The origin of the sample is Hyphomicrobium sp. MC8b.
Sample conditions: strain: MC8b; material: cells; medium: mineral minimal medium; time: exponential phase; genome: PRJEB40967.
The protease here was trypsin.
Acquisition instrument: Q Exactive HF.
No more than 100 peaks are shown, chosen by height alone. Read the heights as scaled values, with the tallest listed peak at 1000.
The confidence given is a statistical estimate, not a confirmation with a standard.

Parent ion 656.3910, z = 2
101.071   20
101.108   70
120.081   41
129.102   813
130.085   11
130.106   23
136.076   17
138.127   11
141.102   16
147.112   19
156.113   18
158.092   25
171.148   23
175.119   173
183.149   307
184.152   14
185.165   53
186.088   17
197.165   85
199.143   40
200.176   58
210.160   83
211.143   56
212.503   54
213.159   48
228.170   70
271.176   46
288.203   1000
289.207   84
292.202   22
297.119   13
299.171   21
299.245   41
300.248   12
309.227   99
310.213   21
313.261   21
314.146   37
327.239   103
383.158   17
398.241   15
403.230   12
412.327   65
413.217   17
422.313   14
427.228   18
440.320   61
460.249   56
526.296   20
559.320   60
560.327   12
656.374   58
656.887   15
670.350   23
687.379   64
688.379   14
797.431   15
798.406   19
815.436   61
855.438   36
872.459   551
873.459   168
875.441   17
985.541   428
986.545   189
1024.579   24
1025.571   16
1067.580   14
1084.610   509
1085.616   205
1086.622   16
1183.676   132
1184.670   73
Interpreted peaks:
175.119 → y_1
288.203 → y_2
403.230 → y_3
460.249 → y_4
559.320 → y_5
687.379 → y_6
815.436 → y_7
872.459 → y_8
985.541 → y_9
1084.610 → y_10
1183.676 → y_11
228.170 → b_2
327.239 → b_3
440.320 → b_4
1024.579 → b_10
158.092 → y_1-NH3
271.176 → y_2-NH3
670.350 → y_6-NH3
797.431 → y_7-H2O
798.406 → y_7-NH3
855.438 → y_8-NH3
1067.580 → y_10-NH3
210.160 → b_2-H2O
211.143 → b_2-NH3
309.227 → b_3-H2O
310.213 → b_3-NH3
422.313 → b_4-H2O
101.108 → a_1
200.176 → a_2
299.245 → a_3
412.327 → a_4
171.148 → internal-VV-CO
185.165 → internal-VL-CO
186.088 → internal-GQ
199.143 → internal-VV
213.159 → internal-VL
299.171 → internal-LGQ
314.146 → internal-GQQ
398.241 → internal-VLGQ
413.217 → internal-GQQV
427.228 → internal-LGQQ
101.071 → Imm-Q
289.207 → y_2 13C
300.248 → a_3 13C
560.327 → y_5 13C
688.379 → y_6 13C
873.459 → y_8 13C
986.545 → y_9 13C
1085.616 → y_10 13C
1086.622 → y_10 13C2
1184.670 → y_11 13C
Candidate sequences:
  KVVLGQQVGDLR, probability 0.99
Mods: none
Formula: C57H102N18O17
Backbone bonds with an ion: 11 of 11
Observed mass: 1310.767 Da
Order not shown by the fragments: none